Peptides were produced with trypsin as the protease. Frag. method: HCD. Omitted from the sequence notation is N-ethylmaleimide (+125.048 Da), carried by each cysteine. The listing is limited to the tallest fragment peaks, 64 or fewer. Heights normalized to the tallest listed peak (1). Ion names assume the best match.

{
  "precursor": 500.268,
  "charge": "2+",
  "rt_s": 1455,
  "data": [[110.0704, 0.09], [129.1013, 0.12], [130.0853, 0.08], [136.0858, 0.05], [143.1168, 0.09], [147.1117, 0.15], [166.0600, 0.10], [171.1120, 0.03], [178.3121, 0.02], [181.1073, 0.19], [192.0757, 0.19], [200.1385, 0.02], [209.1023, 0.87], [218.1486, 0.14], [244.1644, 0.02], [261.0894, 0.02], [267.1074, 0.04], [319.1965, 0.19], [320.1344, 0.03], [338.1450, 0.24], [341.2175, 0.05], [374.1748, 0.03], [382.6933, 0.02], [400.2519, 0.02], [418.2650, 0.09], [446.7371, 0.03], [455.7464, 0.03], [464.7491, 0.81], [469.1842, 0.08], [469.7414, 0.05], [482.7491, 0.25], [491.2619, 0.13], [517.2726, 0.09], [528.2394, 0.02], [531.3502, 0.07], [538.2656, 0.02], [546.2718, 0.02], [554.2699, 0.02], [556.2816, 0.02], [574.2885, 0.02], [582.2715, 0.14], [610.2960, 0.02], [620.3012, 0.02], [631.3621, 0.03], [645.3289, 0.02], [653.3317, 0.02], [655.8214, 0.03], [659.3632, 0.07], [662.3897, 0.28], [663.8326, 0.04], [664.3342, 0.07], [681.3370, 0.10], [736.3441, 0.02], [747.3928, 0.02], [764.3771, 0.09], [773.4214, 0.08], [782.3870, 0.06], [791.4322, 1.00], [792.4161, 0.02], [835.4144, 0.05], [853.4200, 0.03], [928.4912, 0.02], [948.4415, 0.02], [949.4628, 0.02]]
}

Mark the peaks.
imm H at 110.0704; y1-H2O at 129.1013; y1-NH3 at 130.0853; y1 at 147.1117; a2 at 181.1073; y2-H2O at 200.1385; b2 at 209.1023; y2 at 218.1486; internal EM at 261.0894; internal HE at 267.1074; y3 at 319.1965; b3-H2O at 320.1344; b3 at 338.1450; internal EML at 374.1748; b7-H2O^2+ at 382.6933; y4-H2O at 400.2519; y4 at 418.2650; y8-H2O^2+ at 455.7464; y8^2+ at 464.7491; b4 at 469.1842; parent-H2O^2+ at 491.2619; y5 at 531.3502; a5 at 554.2699; b5 at 582.2715; y6 at 662.3897; b6 at 681.3370; b7-H2O at 764.3771; y7-H2O at 773.4214; b7 at 782.3870; y7 at 791.4322; b8-H2O at 835.4144; b8 at 853.4200; y8 at 928.4912

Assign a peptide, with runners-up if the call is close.
AHEMLVTAK (99%)

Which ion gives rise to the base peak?
m/z 791.4322: y7, the last 7 residues (EMLVTAK), charge 1+.

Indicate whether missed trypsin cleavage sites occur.
The peptide contains none.

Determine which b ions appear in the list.
b2, b3, b4, b5, b6, b7 and b8.